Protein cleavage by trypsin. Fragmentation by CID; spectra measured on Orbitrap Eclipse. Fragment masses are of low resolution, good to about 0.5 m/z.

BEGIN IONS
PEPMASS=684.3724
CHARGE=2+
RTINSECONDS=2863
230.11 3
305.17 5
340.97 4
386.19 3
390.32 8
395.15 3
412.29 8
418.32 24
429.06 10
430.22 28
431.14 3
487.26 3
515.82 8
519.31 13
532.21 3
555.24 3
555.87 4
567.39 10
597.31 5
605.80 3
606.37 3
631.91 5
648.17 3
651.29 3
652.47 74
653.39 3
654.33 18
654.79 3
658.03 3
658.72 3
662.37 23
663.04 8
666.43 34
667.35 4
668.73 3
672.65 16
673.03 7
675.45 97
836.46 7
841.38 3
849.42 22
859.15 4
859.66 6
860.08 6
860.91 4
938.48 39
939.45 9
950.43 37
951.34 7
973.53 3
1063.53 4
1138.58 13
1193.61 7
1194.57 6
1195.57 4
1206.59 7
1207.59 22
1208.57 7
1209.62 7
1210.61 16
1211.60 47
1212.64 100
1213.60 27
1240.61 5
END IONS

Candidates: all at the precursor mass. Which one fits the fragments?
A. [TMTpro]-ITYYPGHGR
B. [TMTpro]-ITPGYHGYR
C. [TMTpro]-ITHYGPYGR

B, [TMTpro]-ITPGYHGYR.

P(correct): 0.99
Fragment ions: 390.32 a1 | 395.15 y3 | 418.32 b1 | 519.31 b2 | 532.21 y4 | 675.45 precursor-H2O++ | 836.46 b5 | 849.42 y7 | 950.43 y8 | 951.34 y8 13C | 973.53 b6 | 1193.61 b8 | 1194.57 b8 13C